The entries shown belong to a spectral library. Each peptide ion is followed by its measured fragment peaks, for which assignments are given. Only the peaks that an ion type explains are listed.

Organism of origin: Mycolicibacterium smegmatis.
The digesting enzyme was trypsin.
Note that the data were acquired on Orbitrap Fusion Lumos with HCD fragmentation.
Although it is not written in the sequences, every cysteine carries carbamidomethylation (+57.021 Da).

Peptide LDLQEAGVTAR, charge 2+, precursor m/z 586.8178
175.118 7 y1
201.122 15 a2
229.117 42 b2
242.149 26 internal LQ
246.155 10 y2
258.107 9 internal QE
342.200 10 b3
347.203 26 y3
357.177 6 internal DLQ
371.191 6 internal LQE
407.213 17 y8-H2O(2+)
446.270 8 y4
464.250 8 y9-NH3(2+)
472.759 6 y9(2+)
503.291 51 y5
574.328 66 y6
703.370 100 y7
814.403 20 y8-NH3
831.428 39 y8
944.514 11 y9
1059.541 13 y10
Confidence: 0.99

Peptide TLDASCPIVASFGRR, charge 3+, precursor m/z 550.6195
175.118 4 y1
187.143 58 a2
215.138 8 b2
330.164 4 b3
501.794 7 y9(2+)
581.809 7 y10(2+)
625.325 14 y11(2+)
660.843 36 y12(2+)
718.356 100 y13(2+)
774.897 6 y14(2+)
1002.584 3 y9
Confidence: 0.99